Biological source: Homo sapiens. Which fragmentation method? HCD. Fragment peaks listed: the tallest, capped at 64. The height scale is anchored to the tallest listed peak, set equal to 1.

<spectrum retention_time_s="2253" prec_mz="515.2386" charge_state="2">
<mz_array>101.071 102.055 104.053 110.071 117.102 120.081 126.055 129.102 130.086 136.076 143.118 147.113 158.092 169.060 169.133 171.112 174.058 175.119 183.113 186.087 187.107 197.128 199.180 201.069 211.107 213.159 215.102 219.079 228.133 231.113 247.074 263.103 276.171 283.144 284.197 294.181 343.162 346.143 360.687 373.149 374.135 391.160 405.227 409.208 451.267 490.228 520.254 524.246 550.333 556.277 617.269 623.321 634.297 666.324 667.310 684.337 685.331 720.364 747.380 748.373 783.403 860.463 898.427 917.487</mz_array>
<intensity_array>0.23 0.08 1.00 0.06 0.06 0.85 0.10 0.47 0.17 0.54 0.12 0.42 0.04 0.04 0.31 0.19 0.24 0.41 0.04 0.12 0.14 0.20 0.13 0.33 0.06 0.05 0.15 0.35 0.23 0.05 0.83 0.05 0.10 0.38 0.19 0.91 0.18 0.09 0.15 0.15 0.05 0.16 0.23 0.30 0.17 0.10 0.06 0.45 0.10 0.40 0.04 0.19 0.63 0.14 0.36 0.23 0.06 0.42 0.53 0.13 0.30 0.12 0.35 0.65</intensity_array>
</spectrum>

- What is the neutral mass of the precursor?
  The neutral mass is 1028.463 Da, from (m/z − 1.00728) × 2.

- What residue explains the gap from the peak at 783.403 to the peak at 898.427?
  Gap 115.024: aspartate (D), residue mass 115.027.

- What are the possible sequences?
  MDVQFDFK
Posterior probability: 0.99

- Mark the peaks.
  Imm-Q at 101.071 | Imm-M at 104.053 | Imm-F at 120.081 | y1-H2O at 129.102 | y1-NH3 at 130.086 | y1 at 147.113 | int(DV-CO) at 187.107 | int(DV) at 215.102 | a2 at 219.079 | int(VQ) at 228.133 | b2 at 247.074 | int(FD) at 263.103 | y2-H2O at 276.171 | y2 at 294.181 | int(DVQ) at 343.162 | b3 at 346.143 | int(QFD) at 391.160 | y3 at 409.208 | int(DVQF) at 490.228 | y4 at 556.277 | y5-H2O at 666.324 | y5-NH3 at 667.310 | y5 at 684.337 | y6 at 783.403 | y7 at 898.427

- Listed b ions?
  b2 and b3.